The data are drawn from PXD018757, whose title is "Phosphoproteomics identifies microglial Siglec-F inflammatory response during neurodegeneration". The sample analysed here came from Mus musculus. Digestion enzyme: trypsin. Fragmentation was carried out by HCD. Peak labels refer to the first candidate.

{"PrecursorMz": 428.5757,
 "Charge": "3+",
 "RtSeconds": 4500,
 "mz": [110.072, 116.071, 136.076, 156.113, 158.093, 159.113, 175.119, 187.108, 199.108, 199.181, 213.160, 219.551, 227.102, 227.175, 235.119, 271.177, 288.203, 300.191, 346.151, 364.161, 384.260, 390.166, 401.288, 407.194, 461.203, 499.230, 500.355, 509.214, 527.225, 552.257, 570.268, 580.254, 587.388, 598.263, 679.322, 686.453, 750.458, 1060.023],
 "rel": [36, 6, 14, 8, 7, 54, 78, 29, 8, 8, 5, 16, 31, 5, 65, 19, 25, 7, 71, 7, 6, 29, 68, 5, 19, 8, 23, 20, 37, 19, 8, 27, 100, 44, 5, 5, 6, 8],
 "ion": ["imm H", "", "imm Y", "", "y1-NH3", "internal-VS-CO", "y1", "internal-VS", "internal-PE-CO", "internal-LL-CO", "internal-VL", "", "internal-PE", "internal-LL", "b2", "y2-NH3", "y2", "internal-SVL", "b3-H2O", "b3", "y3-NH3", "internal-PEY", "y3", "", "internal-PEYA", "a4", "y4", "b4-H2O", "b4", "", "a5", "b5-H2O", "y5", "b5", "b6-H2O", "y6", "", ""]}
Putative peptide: HPEYAVSVLLR (99%)
Molecular formula: C59H94N16O16
Theoretical neutral mass: 1282.7034 Da
Error: +1.5 ppm
Organism: Bos taurus
Stretches of unproven order: H1-P2